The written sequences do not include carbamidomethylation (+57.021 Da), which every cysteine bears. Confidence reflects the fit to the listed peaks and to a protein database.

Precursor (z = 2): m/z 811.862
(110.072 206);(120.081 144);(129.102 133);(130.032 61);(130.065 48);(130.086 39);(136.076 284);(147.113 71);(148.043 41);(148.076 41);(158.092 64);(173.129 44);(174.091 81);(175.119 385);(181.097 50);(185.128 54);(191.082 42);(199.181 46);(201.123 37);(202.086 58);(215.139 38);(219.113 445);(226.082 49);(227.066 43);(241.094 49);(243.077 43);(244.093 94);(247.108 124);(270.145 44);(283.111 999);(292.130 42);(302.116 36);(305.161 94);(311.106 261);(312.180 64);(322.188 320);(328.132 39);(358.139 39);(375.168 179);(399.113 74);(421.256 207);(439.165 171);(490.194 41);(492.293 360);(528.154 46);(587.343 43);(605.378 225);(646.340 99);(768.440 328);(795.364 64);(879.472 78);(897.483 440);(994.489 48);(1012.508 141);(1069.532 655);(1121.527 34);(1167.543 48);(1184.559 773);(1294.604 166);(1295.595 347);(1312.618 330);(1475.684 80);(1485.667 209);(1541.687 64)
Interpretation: M(+15.99)YQDGDEYLAVFR
Reliability: 99%
Modifications: oxidation on M1
Molecular formula: C72H103N17O24S
Monoisotopic mass: 1621.7083 Da
Bond coverage: 12 of 12
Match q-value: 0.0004
Neutral mass: 1621.709 Da
Order not shown by the fragments: none
Identified fragments:
m/z 120.081: immonium F
m/z 136.076: immonium Y
m/z 158.092: y1-NH3
m/z 175.119: y1
m/z 185.128: internal-LA
m/z 244.093: internal-QD
m/z 247.108: b2-CH4SO
m/z 283.111: a2
m/z 292.130: internal-YQ
m/z 305.161: y2-NH3
m/z 311.106: b2
m/z 322.188: y2
m/z 375.168: b3-CH4SO
m/z 421.256: y3
m/z 439.165: b3
m/z 490.194: b4-CH4SO
m/z 492.293: y4
m/z 605.378: y5
m/z 768.440: y6
m/z 879.472: y7-H2O
m/z 897.483: y7
m/z 1012.508: y8
m/z 1069.532: y9
m/z 1167.543: y10-NH3
m/z 1184.559: y10
m/z 1294.604: y11-H2O
m/z 1295.595: y11-NH3
m/z 1312.618: y11
m/z 1475.684: y12

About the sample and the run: The study covers Spodoptera frugiperda and Trichoplusia ni. Enzyme: trypsin. The software merged each recognised isotope cluster into one peak at charge 1.